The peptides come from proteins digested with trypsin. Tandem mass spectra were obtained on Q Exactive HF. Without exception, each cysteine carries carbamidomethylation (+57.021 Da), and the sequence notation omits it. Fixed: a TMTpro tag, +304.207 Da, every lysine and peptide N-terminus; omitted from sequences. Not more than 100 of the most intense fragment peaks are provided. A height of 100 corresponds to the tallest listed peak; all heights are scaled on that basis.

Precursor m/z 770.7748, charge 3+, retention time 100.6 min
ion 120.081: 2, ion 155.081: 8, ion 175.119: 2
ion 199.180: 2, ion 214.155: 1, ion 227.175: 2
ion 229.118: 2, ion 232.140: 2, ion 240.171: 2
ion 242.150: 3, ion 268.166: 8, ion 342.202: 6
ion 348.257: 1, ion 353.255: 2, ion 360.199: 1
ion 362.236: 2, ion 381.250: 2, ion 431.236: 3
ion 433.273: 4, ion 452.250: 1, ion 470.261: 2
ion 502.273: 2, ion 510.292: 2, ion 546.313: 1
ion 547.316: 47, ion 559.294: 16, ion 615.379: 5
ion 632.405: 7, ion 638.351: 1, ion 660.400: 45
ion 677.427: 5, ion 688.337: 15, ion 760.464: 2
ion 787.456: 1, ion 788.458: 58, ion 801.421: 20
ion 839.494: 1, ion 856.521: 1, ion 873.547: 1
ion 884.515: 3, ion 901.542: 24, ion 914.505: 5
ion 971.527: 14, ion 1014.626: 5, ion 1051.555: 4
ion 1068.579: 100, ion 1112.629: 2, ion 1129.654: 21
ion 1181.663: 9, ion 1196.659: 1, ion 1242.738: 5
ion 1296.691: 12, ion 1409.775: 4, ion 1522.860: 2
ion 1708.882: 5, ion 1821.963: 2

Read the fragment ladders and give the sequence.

The precursor is at m/z 770.7748, its charge is 3+, and its neutral mass is 2309.303 Da.

Stepping through the y ions from the C-terminus, beginning from water plus a proton (19.018):
y1 175.119: +156.101 = R
y2 232.140: +57.021 = G
y3 360.199: +128.059 = Q
y4 431.236: +71.037 = A
y5 502.273: +71.037 = A
y6 559.294: +57.021 = G
y7 688.337: +129.043 = E
y8 801.421: +113.084 = L/I
y9 914.505: +113.084 = L/I
y10 971.527: +57.022 = G
y11 1068.579: +97.052 = P
y12 1181.663: +113.084 = L/I
y13 1296.691: +115.028 = D
y14 1409.775: +113.084 = L/I
y15 1522.860: +113.085 = L/I
Intact peptide (MH+) less the final y ion: 787.45 = a stretch that the mass alone does not identify

The b-ion series, read from the N-terminus, with a start of 1.007 (one proton):
b1 362.236: +361.229 = G with the terminal +304.21
b2 433.273: +71.037 = A
b3 547.316: +114.043 = N
b4 660.400: +113.084 = L/I
b5 788.458: +128.058 = Q
b6 901.542: +113.084 = L/I
b7 1014.626: +113.084 = L/I
b8 1129.654: +115.028 = D
b9 1242.738: +113.084 = L/I

Record: peptide GANIQLLDLPGIIEGAAQGR, matched; mass 2309.303 Da, calculated. The steps do not tell L from I, so the letters chosen there are not shown by the ladders.

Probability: 99%
Matched peaks: 175.119 [y1], 232.140 [y2], 360.199 [y3], 431.236 [y4], 502.273 [y5], 559.294 [y6], 688.337 [y7], 801.421 [y8], 914.505 [y9], 971.527 [y10], 1068.579 [y11], 1181.663 [y12], 1296.691 [y13], 1409.775 [y14], 1522.860 [y15], 362.236 [b1], 433.273 [b2], 547.316 [b3], 660.400 [b4], 788.458 [b5], 901.542 [b6], 1014.626 [b7], 1129.654 [b8], 1242.738 [b9], 1051.555 [y11-NH3], 884.515 [b6-NH3], 1112.629 [b8-NH3], 632.405 [a4], 760.464 [a5], 873.547 [a6], 155.081 [PG internal], 199.180 [LL-CO internal], 214.155 [IQ-CO internal], 227.175 [LL internal], 229.118 [LD internal], 242.150 [IQ internal], 268.166 [LPG internal], 342.202 [LLD internal], 381.250 [LPGI internal], 470.261 [QLLD internal], 510.292 [PGIIE internal]